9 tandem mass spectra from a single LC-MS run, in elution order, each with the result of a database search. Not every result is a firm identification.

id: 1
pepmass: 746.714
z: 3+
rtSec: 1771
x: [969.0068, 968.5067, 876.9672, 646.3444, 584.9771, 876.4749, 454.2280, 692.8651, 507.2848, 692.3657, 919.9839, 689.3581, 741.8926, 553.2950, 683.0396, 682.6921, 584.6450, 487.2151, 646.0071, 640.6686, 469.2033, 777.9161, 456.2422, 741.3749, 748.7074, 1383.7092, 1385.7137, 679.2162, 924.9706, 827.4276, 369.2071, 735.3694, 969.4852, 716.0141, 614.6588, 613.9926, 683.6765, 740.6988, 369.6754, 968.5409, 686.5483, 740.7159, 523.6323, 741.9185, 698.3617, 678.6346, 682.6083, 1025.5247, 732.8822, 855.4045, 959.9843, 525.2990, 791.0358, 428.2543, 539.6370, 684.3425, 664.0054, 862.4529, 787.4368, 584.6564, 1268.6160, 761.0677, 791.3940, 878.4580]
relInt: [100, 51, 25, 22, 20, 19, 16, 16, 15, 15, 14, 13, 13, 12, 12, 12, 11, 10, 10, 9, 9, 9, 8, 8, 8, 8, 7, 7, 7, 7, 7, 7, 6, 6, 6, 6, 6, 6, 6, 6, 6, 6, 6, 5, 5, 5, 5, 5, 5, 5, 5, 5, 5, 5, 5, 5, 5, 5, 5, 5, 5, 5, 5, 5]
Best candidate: SSQPSPTAVPASDSPPTKQEVK
Estimated confidence: strong, 90%
Next best: none close
Monoisotopic mass: 2237.1176 Da
Source protein: MAP7 domain-containing protein 1 (MAP7D1, Q3KQU3)
Measured neutral mass: 2237.120 Da
Fragment matches: y9(2+) at 507.28; y13 at 1383.71; y13(2+) at 692.37; y14(2+) at 741.89; y17(2+) at 876.47; y18(2+) at 919.98; y19(2+) at 968.51; y19(3+) at 646.01; b5 at 487.22; y14-18(2+) at 732.88; y19-17(2+) at 959.98; b5-18 at 469.20; precursor-18(3+) at 740.72; internal PSPTA at 454.23; internal PSPTAV at 553.30; y19(3+) iso1 at 646.34; y13(2+) iso1 at 692.87; y19(2+) iso1 at 969.01

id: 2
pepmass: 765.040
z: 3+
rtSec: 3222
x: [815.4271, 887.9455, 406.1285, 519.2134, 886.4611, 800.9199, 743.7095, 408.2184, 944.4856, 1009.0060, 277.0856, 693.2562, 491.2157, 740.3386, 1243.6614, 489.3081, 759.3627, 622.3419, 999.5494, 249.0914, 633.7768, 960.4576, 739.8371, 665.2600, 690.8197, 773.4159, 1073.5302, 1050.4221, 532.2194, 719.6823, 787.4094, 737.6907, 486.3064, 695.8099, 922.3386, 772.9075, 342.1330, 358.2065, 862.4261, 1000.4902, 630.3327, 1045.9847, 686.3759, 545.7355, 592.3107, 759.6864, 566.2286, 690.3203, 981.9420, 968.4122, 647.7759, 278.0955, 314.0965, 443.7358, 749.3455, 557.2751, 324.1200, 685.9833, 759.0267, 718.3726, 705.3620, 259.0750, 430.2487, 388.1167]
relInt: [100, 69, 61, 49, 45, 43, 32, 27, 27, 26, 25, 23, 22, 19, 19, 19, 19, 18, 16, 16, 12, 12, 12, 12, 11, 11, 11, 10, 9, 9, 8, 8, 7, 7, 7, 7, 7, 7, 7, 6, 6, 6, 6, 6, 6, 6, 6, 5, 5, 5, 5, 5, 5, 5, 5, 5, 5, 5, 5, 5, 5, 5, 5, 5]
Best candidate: M[Oxidation]EEIC[Propionamide]GGDKPFLAPNDLQTK
Estimated confidence: very strong, 99%
Next best: none close
Monoisotopic mass: 2292.0766 Da
Source protein: Atlastin-1 (ATL1, Q8WXF7)
Measured neutral mass: 2292.098 Da
Fragment matches: y4 at 489.31; y6 at 718.37; y7 at 815.43; y7(2+) at 408.22; y8 at 886.46; y8(2+) at 443.74; y9 at 999.55; y11 at 1243.66; y11(2+) at 622.34; y15(2+) at 800.92; y16(2+) at 887.95; y17(2+) at 944.49; y18(2+) at 1009.01; y19(2+) at 1073.53; b2 at 277.09; b3 at 406.13; b4 at 519.21; b5 at 693.26; b8 at 922.34; b9 at 1050.42; b11(2+) at 647.78; b13(2+) at 739.84; y3-18 at 358.21; y18-17(2+) at 1000.49; b2-18 at 259.08; b3-64 at 342.13; b3-18 at 388.12; b12-17(2+) at 695.81; a2 at 249.09; a4 at 491.22; a5 at 665.26; precursor-18(3+) at 759.03; precursor-17(3+) at 759.36; internal KPFL at 486.31; b13(2+) iso1 at 740.34

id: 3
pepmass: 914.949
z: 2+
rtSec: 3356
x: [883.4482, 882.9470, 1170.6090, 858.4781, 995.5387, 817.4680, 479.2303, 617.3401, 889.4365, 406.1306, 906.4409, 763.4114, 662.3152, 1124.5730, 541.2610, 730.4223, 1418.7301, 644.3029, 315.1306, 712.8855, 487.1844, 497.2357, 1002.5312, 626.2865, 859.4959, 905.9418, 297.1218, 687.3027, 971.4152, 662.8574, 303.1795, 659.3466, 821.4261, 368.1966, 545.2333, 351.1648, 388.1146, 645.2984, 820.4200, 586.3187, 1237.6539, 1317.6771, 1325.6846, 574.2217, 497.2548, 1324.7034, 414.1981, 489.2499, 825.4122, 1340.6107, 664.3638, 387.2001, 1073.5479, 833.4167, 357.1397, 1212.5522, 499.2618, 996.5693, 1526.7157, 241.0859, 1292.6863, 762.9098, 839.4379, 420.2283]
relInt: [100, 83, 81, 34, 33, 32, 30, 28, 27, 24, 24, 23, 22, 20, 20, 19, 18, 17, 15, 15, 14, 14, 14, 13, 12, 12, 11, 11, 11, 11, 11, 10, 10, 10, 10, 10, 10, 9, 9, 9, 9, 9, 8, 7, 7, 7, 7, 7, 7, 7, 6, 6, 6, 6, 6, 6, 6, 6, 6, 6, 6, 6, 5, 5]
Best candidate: [Acetyl]-M[Oxidation]DTVSLEHQIQSVQR
Estimated confidence: very strong, 99%
Next best: none close
Monoisotopic mass: 1827.8785 Da
Source protein: Coiled-coil domain-containing 92B (CCDC92B, A0A8I5KY20)
Measured neutral mass: 1827.883 Da
Fragment matches: y2 at 303.18; y5 at 617.34; y6 at 730.42; y7 at 858.48; y8 at 995.54; y9 at 1124.57; y10 at 1237.65; y11 at 1324.70; y11(2+) at 662.86; y13(2+) at 762.91; y14(2+) at 820.42; b3 at 406.13; b8 at 971.42; b10 at 1212.55; b11 at 1340.61; b13 at 1526.72; b3-18 at 388.11; b4-18 at 487.18; b5-18 at 574.22; b6-18 at 687.30; precursor-64(2+) at 882.95; precursor-18(2+) at 905.94; precursor-17(2+) at 906.44; precursor-64(2+) iso1 at 883.45

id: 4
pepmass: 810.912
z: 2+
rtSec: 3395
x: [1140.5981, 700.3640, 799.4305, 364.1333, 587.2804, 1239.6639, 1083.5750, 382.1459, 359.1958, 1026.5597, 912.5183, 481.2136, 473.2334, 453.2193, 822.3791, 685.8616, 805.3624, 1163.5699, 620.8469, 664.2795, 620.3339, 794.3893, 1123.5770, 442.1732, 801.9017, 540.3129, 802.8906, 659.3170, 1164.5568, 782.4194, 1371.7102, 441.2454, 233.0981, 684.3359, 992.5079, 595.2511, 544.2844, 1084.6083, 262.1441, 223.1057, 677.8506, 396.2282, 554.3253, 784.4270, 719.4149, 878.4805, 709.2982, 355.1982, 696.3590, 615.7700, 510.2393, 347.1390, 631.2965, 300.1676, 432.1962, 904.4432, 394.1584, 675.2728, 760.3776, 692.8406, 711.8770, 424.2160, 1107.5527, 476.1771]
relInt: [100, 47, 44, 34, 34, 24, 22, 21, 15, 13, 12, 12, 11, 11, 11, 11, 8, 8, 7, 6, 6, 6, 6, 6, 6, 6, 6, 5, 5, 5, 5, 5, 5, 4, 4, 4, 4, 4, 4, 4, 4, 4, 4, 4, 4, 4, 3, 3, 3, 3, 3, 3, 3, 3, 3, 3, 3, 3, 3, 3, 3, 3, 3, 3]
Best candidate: YSMVGGNLVINNPDK
Estimated confidence: very strong, 99%
Next best: none close
Monoisotopic mass: 1619.7977 Da
Source protein: Contactin-1 (CNTN1, Q12860)
Measured neutral mass: 1619.809 Da
Fragment matches: y2 at 262.14; y3 at 359.20; y4 at 473.23; y5 at 587.28; y6 at 700.36; y7 at 799.43; y8 at 912.52; y9 at 1026.56; y10 at 1083.58; y11 at 1140.60; y12 at 1239.66; y12(2+) at 620.33; y13(2+) at 685.86; b3 at 382.15; b4 at 481.21; b6 at 595.25; b7 at 709.30; b8 at 822.38; y7-17 at 782.42; y11-17 at 1123.58; b3-18 at 364.13; b8-17 at 805.36; a2 at 223.11; a4 at 453.22; a8 at 794.39; precursor-18(2+) at 801.90; internal VINN at 441.25

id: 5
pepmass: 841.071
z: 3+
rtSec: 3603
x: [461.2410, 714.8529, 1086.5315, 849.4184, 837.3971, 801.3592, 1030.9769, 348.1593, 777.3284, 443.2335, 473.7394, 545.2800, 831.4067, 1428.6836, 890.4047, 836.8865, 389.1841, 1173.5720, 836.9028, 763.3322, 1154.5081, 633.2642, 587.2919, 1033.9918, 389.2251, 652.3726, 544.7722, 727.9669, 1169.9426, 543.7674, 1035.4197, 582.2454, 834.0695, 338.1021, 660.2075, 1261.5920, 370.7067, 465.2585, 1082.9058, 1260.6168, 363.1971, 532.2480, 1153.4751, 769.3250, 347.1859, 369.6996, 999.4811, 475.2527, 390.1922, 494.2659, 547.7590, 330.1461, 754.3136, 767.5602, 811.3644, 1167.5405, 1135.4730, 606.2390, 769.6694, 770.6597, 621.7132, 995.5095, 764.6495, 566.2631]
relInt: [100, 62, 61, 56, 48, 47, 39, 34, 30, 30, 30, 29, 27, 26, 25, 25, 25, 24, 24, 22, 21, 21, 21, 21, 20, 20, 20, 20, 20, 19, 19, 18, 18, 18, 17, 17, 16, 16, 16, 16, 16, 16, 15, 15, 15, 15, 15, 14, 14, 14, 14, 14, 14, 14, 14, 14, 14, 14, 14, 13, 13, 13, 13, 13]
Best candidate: VM[Oxidation]TIPYQPM[Oxidation]PASSPVIC[Propionamide]AGGQDR
Estimated confidence: strong, 90%
Next best: none close
Monoisotopic mass: 2520.1811 Da
Source protein: Poly(rC)-binding protein 1 (PCBP1, Q15365)
Measured neutral mass: 2520.191 Da
Fragment matches: y5 at 532.25; y7 at 777.33; y8 at 890.40; y10 at 1086.53; y10(2+) at 543.77; y11 at 1173.57; y11(2+) at 587.29; y12 at 1260.62; y14 at 1428.68; y14(2+) at 714.85; y16(2+) at 836.89; y19(2+) at 1030.98; b3 at 348.16; b4 at 461.24; b7 at 849.42; b11 at 1261.59; b3-18 at 330.15; b4-18 at 443.23; b7-18 at 831.41; internal PYQ at 389.18; internal TIPY at 475.25; internal PYQPM[Oxidation] at 633.26

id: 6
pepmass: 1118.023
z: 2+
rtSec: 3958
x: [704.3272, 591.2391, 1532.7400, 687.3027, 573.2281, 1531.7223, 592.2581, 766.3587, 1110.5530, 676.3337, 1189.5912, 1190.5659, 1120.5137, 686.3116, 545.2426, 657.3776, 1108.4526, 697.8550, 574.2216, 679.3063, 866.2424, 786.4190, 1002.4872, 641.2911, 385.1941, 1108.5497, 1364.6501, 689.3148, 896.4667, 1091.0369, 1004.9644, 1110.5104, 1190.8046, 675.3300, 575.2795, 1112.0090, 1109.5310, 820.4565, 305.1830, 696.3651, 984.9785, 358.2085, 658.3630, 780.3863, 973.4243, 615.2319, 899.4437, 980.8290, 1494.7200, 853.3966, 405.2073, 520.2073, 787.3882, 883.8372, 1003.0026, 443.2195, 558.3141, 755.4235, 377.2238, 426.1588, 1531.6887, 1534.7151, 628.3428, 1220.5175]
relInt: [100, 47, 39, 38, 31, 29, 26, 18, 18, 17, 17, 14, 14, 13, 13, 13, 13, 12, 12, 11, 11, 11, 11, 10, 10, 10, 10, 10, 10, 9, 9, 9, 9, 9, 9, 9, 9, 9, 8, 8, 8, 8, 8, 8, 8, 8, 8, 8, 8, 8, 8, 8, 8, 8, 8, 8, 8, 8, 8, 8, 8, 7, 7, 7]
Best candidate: EEFNALPAC[Propionamide]PIQATC[Propionamide]EAASK
Estimated confidence: strong, 90%
Next best: none close
Monoisotopic mass: 2234.0348 Da
Source protein: Receptor-type tyrosine-protein phosphatase alpha (PTPRA, P18433)
Measured neutral mass: 2234.031 Da
Fragment matches: y3 at 305.18; y6 at 679.31; y11 at 1189.59; y14 at 1531.72; y14(2+) at 766.36; b4 at 520.21; b5 at 591.24; b6 at 704.33; y4-18 at 358.21; b5-18 at 573.23; b5-17 at 574.22; b6-18 at 686.31; b6-17 at 687.30; a6 at 676.33; precursor-17(2+) at 1109.53

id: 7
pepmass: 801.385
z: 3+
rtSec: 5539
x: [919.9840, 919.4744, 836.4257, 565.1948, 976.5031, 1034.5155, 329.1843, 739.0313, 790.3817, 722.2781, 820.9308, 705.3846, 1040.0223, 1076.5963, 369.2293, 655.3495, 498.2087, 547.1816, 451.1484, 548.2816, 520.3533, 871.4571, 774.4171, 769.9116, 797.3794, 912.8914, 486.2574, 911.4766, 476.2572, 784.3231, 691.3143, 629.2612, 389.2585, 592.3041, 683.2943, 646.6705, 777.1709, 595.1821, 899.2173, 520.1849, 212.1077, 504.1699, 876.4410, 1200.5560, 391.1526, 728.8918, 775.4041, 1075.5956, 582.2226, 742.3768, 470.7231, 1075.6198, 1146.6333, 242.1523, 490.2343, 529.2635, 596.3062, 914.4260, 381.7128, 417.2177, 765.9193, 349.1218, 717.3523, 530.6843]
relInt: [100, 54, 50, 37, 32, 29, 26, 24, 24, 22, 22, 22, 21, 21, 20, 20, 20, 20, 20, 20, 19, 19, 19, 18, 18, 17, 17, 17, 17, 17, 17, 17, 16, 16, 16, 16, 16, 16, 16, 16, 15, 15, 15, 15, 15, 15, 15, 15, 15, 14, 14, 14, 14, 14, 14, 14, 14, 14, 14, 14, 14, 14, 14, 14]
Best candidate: STM[Oxidation]DNPTTTQYASLMHSFILK
Estimated confidence: strong, 90%
Next best: none close
Monoisotopic mass: 2401.1294 Da
Source protein: Dynein light chain roadblock-type 1 (DYNLRB1, Q9NP97)
Measured neutral mass: 2401.133 Da
Fragment matches: y4 at 520.35; y9 at 1075.60; y10 at 1146.63; y11(2+) at 655.35; y13(2+) at 769.91; y16(2+) at 919.47; y17(2+) at 976.50; b4 at 451.15; b5 at 565.19; b5-18 at 547.18; y16(2+) iso1 at 919.98

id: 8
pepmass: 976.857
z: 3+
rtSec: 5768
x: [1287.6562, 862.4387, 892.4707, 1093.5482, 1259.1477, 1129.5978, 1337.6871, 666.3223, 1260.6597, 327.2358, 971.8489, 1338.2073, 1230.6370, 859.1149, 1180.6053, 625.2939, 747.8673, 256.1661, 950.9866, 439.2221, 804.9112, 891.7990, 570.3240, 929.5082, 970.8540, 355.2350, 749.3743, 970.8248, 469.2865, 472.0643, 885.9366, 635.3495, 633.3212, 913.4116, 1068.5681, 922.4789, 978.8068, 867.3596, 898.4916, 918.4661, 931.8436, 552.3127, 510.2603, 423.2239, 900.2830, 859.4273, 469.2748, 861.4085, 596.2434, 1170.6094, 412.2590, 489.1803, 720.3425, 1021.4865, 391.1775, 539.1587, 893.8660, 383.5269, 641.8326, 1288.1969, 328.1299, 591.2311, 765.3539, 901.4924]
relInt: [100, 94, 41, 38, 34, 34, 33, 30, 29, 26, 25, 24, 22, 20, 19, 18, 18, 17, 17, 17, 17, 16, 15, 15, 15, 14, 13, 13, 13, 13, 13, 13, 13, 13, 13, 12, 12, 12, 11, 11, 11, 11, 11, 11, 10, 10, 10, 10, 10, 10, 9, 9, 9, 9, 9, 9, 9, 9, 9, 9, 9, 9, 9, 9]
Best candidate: AALVGGTTMIIGHVLPDKETSLVDAYEK
Estimated confidence: strong, 90%
Next best: none close
Monoisotopic mass: 2927.5314 Da
Source protein: Dihydropyrimidinase-related protein 5 (DPYSL5, Q9BPU6)
Measured neutral mass: 2927.549 Da
Fragment matches: y3 at 439.22; y4 at 510.26; y5 at 625.29; y11(2+) at 641.83; y13(2+) at 747.87; y16(2+) at 922.48; y17(2+) at 950.99; y20(2+) at 1129.60; y22(2+) at 1230.64; y23(2+) at 1259.15; y24(2+) at 1287.66; y25(3+) at 891.80; b3 at 256.17; b4 at 355.24; b5 at 412.26; b6 at 469.27; b7 at 570.32; y11-17(2+) at 633.32; b7-18 at 552.31; precursor-18(3+) at 970.85

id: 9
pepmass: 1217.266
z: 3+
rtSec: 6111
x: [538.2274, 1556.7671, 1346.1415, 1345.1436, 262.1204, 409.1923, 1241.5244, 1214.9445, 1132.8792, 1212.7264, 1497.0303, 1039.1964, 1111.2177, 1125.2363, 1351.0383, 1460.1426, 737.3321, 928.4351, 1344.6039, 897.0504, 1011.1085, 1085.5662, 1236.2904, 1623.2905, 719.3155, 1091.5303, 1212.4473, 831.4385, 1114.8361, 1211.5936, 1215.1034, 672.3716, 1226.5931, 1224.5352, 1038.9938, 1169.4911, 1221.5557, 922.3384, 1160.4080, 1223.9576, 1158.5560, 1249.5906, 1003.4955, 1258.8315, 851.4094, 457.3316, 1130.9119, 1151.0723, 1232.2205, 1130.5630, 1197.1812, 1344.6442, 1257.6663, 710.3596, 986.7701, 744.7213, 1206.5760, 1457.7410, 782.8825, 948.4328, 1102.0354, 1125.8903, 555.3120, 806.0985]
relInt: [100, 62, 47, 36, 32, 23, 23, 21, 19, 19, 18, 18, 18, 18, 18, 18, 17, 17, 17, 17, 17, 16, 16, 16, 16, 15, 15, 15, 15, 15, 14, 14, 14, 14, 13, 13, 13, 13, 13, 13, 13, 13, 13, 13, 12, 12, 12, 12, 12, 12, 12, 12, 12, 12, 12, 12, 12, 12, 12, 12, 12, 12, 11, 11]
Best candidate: NFFEPTLLC[Propionamide]NVTQDMLC[Propionamide]THEETFGPLAPVIK
Estimated confidence: weak, 60%
Next best: something else (weak, 40%)
Measured neutral mass: 3648.776 Da
Fragment matches: y20(2+) at 1151.07; y23(2+) at 1344.64; y25(2+) at 1457.74; y27(2+) at 1556.77; b2 at 262.12; b3 at 409.19; b4 at 538.23; y19-18(2+) at 1091.53; b6-17 at 719.32; precursor-17(3+) at 1211.59; y23(2+) iso1 at 1345.14

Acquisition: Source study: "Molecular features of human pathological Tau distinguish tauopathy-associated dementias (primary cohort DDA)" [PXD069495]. Sample from Homo sapiens. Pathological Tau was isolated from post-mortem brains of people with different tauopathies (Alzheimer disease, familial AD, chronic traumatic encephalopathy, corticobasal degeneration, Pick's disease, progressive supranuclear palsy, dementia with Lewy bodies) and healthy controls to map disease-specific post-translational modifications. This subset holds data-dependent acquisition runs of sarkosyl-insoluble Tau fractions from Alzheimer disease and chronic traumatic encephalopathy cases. Conditions of this sample: material: cerebral cortex; clinical group: Alzheimer disease; extract: sarkosyl-insoluble fraction. Proteolytic enzyme: trypsin. Run on timsTOF Pro.